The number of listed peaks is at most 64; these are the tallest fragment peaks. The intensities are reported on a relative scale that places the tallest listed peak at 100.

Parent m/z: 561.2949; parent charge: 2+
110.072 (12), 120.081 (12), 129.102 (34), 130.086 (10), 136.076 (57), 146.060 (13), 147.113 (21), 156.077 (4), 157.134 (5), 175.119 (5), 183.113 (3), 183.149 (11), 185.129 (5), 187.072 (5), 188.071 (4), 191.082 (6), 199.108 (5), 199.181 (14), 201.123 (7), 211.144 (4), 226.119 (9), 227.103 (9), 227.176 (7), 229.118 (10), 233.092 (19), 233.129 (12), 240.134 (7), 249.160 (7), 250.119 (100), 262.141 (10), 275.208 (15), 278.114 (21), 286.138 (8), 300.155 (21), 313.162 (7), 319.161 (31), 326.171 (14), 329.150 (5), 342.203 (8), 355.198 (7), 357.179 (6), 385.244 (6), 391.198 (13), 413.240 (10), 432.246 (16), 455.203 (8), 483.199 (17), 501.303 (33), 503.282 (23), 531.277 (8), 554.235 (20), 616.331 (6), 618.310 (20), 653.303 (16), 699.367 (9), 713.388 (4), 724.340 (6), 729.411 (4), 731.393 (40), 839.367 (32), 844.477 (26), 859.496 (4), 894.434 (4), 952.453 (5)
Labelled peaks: 129.102 is y1-H2O | 130.086 is y1-NH3 | 136.076 is imm Y | 147.113 is y1 | 157.134 is internal-AL-CO | 185.129 is internal-AL | 187.072 is internal-DA | 199.181 is internal-IL-CO | 201.123 is internal-LD-CO | 227.176 is internal-IL | 229.118 is internal-LD | 250.119 is a2 | 262.141 is y2 | 278.114 is b2 | 286.138 is internal-LGD | 300.155 is internal-LDA | 319.161 is y3 | 342.203 is internal-ILD | 357.179 is internal-DALG | 391.198 is b3 | 413.240 is internal-ILDA | 432.246 is y4 | 503.282 is y5 | 618.310 is y6 | 713.388 is y7-H2O | 731.393 is y7 | 844.477 is y8
Likeliest peptide: NYILDALGDK (0.99)
PTMs: none
Elemental formula: C50H80N12O17
Calculated mass: 1120.5764 Da
Bond coverage: 8 of 9
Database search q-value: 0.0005
Source protein: SFRICE_011106 (LOC118271691, A0A2H1WY07)
Residues: 263-272
Residues the ladder does not order: N1-Y2

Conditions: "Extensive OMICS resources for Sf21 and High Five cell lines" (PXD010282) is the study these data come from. Species in the dataset: Spodoptera frugiperda and Trichoplusia ni. Experimental condition: strain: Sf21; material: cells; extract: tryptic peptides, high pH reversed-phase prefractionated; method: MaxQuant Andromeda peak list, HCD FTMS. For digestion, trypsin was used. Note that fragments of known charge are reported as if singly charged.